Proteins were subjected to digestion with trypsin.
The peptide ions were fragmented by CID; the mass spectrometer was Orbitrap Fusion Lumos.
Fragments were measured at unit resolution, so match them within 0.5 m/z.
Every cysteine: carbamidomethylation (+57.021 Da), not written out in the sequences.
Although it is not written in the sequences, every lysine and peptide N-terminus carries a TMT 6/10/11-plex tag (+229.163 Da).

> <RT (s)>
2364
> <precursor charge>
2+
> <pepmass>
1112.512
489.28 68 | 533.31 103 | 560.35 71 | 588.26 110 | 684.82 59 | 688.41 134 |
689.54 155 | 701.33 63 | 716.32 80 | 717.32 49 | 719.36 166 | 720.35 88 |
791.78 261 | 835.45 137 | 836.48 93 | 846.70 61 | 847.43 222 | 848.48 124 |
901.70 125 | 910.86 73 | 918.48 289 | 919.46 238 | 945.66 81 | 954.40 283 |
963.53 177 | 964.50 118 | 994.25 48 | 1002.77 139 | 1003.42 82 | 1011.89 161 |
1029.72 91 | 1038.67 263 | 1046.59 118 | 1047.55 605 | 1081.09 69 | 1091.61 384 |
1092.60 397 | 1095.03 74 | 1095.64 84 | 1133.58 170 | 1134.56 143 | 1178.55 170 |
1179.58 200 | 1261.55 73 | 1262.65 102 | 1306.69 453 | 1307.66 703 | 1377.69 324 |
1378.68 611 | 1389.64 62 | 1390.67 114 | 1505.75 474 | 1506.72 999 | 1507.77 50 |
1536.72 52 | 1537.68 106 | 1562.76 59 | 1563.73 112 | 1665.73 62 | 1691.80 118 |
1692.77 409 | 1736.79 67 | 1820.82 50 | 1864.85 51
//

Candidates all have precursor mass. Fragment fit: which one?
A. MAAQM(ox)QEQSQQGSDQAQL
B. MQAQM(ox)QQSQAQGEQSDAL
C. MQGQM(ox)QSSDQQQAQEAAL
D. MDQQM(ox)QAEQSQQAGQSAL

B, sequence MQAQM(ox)QQSQAQGEQSDAL.

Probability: 0.99
Ions assigned: 533.31 is y5, 719.36 is y7, 847.43 is y8, 918.48 is y9, 1046.59 is y10, 1133.58 is y11, 1261.55 is y12, 1389.64 is y13, 1536.72 is y14, 489.28 is b2, 560.35 is b3, 688.41 is b4, 835.45 is b5, 963.53 is b6, 1091.61 is b7, 1178.55 is b8, 1306.69 is b9, 1377.69 is b10, 1505.75 is b11, 1562.76 is b12, 1691.80 is b13, 701.33 is y7-H2O, 720.35 is y7 iso1, 836.48 is b5 iso1, 848.48 is y8 iso1, 964.50 is b6 iso1, 1134.56 is y11 iso1